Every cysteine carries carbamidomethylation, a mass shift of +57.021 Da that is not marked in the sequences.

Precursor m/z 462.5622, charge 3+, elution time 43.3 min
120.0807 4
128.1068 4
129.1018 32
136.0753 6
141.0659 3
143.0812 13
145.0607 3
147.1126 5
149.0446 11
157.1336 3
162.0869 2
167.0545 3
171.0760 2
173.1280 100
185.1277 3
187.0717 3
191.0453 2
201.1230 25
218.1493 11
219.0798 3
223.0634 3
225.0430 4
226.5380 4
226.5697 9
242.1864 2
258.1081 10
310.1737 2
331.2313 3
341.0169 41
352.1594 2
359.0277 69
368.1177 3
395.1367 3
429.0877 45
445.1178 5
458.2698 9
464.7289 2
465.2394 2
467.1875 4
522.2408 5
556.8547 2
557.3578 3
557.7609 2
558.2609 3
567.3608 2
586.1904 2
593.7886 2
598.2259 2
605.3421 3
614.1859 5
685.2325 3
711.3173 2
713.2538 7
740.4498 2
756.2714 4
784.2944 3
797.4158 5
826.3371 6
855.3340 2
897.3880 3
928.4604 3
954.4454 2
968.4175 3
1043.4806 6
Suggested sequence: SLAADMDDHVLKA (confidence 0.99)
Modified residues: none
Molecular formula: C58H96N16O21S
Explained intensity: 34%
Cleavages seen: 8 of 12
Taxon: Arabidopsis thaliana
Peak identities:
120.0807 4 unknown
128.1068 4 unknown
129.1018 32 unknown
136.0753 6 unknown
141.0659 3 unknown
143.0812 13 unknown
145.0607 3 unknown
147.1126 5 unknown
149.0446 11 unknown
157.1336 3 unknown
162.0869 2 unknown
167.0545 3 unknown
171.0760 2 unknown
173.1280 100 a2
185.1277 3 unknown
187.0717 3 unknown
191.0453 2 unknown
201.1230 25 b2
218.1493 11 y2
219.0798 3 unknown
223.0634 3 unknown
225.0430 4 unknown
226.5380 4 unknown
226.5697 9 unknown
242.1864 2 unknown
258.1081 10 int. AAD
310.1737 2 unknown
331.2313 3 y3
341.0169 41 unknown
352.1594 2 int. DHV
359.0277 69 unknown
368.1177 3 int. DDH
395.1367 3 unknown
429.0877 45 unknown
445.1178 5 unknown
458.2698 9 unknown
464.7289 2 y8++
465.2394 2 unknown
467.1875 4 int. DDHV
522.2408 5 y9++
556.8547 2 unknown
557.3578 3 unknown
557.7609 2 y10++
558.2609 3 y10++ isotope
567.3608 2 y5
586.1904 2 unknown
593.7886 2 unknown
598.2259 2 unknown
605.3421 3 unknown
614.1859 5 unknown
685.2325 3 unknown
711.3173 2 unknown
713.2538 7 unknown
740.4498 2 unknown
756.2714 4 unknown
784.2944 3 unknown
797.4158 5 y7
826.3371 6 unknown
855.3340 2 unknown
897.3880 3 unknown
928.4604 3 y8
954.4454 2 unknown
968.4175 3 unknown
1043.4806 6 y9

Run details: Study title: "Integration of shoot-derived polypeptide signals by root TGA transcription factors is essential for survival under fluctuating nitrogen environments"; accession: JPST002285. Material from Arabidopsis thaliana was analysed. enzyme=trypsin. These are HCD spectra acquired on Orbitrap Exploris 480.